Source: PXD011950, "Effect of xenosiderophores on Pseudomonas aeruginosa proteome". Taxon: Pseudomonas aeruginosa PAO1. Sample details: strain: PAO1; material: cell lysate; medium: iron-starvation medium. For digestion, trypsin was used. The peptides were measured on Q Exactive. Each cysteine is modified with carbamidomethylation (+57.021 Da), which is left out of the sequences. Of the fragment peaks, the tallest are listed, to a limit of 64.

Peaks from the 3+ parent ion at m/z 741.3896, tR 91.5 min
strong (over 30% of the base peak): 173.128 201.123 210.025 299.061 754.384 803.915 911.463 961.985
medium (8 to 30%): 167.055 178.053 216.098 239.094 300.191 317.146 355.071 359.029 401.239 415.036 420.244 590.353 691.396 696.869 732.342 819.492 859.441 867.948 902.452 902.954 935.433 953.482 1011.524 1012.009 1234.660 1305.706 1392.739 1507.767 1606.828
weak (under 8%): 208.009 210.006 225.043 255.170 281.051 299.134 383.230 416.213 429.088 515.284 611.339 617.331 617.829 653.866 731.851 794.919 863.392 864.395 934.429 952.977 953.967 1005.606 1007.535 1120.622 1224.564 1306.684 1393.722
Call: SLVTSQVDSANDSVKTGLSSVK (very high)
PTMs: none
Calculated mass: 2221.1438 Da
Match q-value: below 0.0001
Protein match: Poly(3-hydroxyalkanoate) granule-associated protein PhaI (PA5061, Q9HUC2)
Protein positions: 63-84
Neutral mass: 2221.147 Da
Order not fixed by the main ion series: S1-L2, S13-V14, G17-L18, S19-K22
Identified fragments: 201.123 b2 | 173.128 a2 | 961.985 y19++ | 803.915 y16++ | 911.463 y18++ | 754.384 y15++ | 300.191 b3 | 696.869 y14++ | 1507.767 y15 | 819.492 y8 | 953.482 y19-NH3++ | 867.948 y17++ | 691.396 y7 | 216.098 internal-SQ | 1234.660 y12 | 1011.524 y20++ | 590.353 y6 | 1392.739 y14 | 902.954 y18-NH3++ | 401.239 b4 | 859.441 y17-NH3++ | 420.244 y4 | 317.146 internal-TSQ | 1606.828 y16 | 902.452 y18-H2O++ | 1305.706 y13 | 1005.606 y10 | 416.213 internal-VTSQ | 952.977 y19-H2O++ | 617.829 y12++ | 1120.622 y11 | 383.230 b4-H2O | 794.919 y16-H2O++ | 299.134 internal-TSQ-H2O